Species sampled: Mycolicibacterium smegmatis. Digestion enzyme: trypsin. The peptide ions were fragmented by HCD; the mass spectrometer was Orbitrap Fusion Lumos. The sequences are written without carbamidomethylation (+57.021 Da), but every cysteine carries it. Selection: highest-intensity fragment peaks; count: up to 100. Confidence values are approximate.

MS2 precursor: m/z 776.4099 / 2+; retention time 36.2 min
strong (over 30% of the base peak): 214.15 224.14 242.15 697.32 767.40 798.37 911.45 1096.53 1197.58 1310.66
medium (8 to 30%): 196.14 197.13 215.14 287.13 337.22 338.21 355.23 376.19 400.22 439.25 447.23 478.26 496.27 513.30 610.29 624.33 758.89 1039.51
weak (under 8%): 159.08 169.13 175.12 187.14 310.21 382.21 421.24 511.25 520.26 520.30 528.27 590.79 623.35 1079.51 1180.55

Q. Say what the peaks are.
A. 175.12 y1, 376.19 y3, 447.23 y4, 610.29 y5, 697.32 y6, 798.37 y7, 911.45 y8, 1039.51 y9, 520.26 y9^2, 1096.53 y10, 1197.58 y11, 1310.66 y12, 242.15 b2, 355.23 b3, 513.30 b5, 511.25 y9-H2O^2, 1079.51 y10-NH3, 1180.55 y11-NH3, 224.14 b2-H2O, 337.22 b3-H2O, 338.21 b3-NH3, 439.25 b4-NH3, 496.27 b5-NH3, 623.35 b6-H2O, 624.33 b6-NH3, 214.15 a2, 767.40 precursor-H2O^2, 159.08 int TG, 187.14 int IT-CO, 197.13 int IT-H2O, 215.14 int IT, 287.13 int TGQ, 400.22 int ITGQ

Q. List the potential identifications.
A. QIITGQLTSYASNR [confident]

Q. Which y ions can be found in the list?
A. y1, y3, y4, y5, y6, y7, y8, y9, y10, y11 and y12.